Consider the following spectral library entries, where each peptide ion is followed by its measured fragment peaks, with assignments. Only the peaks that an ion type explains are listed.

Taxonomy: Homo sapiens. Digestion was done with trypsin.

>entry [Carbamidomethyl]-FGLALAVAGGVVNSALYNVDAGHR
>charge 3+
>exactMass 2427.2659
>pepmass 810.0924
n m/z RelativeIntensity assignment
1 262.115 37 b2
2 312.172 7 y2
3 347.202 18 a3
4 375.200 79 b3
5 386.200 10 NSAL internal
6 440.229 20 y4
7 446.233 100 b4
8 514.257 5 y9-NH3++
9 531.325 20 a5
10 555.258 15 y5
11 559.317 46 b5
12 630.357 37 b6
13 654.323 19 y6
14 658.806 5 y12++
15 729.426 16 b7
16 768.371 38 y7
17 800.453 5 b8
18 850.420 19 y17++
19 899.954 14 y18++
20 926.969 5 y19-NH3++
21 931.431 49 y8
22 935.478 9 y19++
23 983.505 5 y20-NH3++
24 1027.536 11 y21++
25 1044.510 24 y9
26 1084.090 5 y22++
27 1112.588 8 y23++
28 1115.555 17 y10
29 1202.584 9 y11
30 1316.622 28 y12
31 1415.682 8 y13
END
Chance of being right: 0.90